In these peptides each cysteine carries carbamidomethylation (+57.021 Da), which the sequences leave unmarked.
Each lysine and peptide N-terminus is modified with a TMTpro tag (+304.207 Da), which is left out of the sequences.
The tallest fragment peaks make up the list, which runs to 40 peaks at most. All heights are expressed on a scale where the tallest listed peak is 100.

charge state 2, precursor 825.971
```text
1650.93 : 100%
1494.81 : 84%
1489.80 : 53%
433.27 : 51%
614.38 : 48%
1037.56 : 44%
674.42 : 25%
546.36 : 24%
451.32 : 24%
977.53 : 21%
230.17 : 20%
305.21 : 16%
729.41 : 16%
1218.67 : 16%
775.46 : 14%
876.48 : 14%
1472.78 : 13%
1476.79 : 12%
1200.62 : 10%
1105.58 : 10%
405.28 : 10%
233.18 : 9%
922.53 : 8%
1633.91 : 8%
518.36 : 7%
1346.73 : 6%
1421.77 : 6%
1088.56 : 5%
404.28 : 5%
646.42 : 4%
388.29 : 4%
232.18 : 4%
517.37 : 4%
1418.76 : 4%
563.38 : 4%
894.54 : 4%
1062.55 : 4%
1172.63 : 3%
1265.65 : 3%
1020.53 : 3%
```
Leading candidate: QLQTFDYK (confidence 0.99)
Chemical formula: C64[13C]14H121N13[15N]4O21
Calculated mass: 1649.9274 Da
Intensity explained: 66%
Bond coverage: 7 of 7
Precursor neutral mass: 1649.927 Da
Order not shown by the fragments: none
Labelled peaks:
1650.93,prec
433.27,b1
614.38,y2
1037.56,b6
674.42,b3
546.36,b2
451.32,y1
977.53,y5
305.21,tag ion
729.41,y3
1218.67,y7
775.46,b4
876.48,y4
1200.62,b7
1105.58,y6
405.28,a1
922.53,b5
518.36,a2
1088.56,y6-17
646.42,a3
894.54,a5
1172.63,a7
1020.53,b6-17

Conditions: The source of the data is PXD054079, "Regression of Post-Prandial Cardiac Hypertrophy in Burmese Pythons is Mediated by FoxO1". The sample was obtained from Python bivittatus. Experimental condition: material: heart ventricle tissue; mixed: pooled feeding timepoints (TMT multiplex). The proteins underwent trypsin digestion. Mass spectrometer used: Q Exactive HF-X. Fragments with a clear isotope pattern were recalculated as singly charged ions.